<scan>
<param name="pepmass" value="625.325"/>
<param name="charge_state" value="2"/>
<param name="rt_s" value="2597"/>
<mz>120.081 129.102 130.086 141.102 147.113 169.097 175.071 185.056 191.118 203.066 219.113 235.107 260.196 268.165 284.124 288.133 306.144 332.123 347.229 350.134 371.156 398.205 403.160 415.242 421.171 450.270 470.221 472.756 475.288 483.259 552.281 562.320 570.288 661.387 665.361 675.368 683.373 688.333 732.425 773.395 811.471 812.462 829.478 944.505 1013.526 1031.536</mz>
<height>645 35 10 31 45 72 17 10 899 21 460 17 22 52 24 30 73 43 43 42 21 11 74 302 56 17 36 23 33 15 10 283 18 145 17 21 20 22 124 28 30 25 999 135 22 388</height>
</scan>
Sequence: AFSDPAVSQSLK, very high
Chemical formula: C55H88N14O19 | Cleavages seen: 10 of 11 | From protein: Zinc finger and BTB domain-containing protein 38 (ZBTB38, Q8NAP3) | Residues: 743-754 | Organism: Homo sapiens | Order taken from the database: A1-F2
Annotated peaks: {"y1": 147.113, "y2": 260.196, "y3": 347.229, "y4": 475.288, "y5": 562.320, "y6": 661.387, "y7": 732.425, "y8": 829.478, "y8++": 415.242, "y9": 944.505, "y9++": 472.756, "y10": 1031.536, "b2": 219.113, "b3": 306.144, "b4": 421.171, "b7": 688.333, "y1-H2O": 129.102, "y1-NH3": 130.086, "y8-H2O": 811.471, "y10-H2O": 1013.526, "b3-H2O": 288.133, "b4-H2O": 403.160, "a2": 191.118, "int. PA-CO": 141.102, "int. PA": 169.097, "int. SD-CO": 175.071, "int. SD-H2O": 185.056, "int. SD": 203.066, "int. FS": 235.107, "int. PAV": 268.165, "int. DPA": 284.124, "int. FSD-H2O": 332.123, "int. FSD": 350.134, "int. SDPA": 371.156, "int. PAVSQ": 483.259, "int. PAVSQS": 570.288, "F immonium": 120.081}

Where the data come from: The sample originates from Homo sapiens. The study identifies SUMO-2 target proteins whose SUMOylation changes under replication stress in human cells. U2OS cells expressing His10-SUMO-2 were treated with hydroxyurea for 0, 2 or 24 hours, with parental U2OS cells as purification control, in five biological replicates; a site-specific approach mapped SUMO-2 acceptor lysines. Experimental condition: strain: U2OS; treatment: hydroxyurea; time: 24 h; extract: His10-SUMO-2 conjugate purification (denaturing). Digestion: trypsin. Note that fragmentation was by HCD.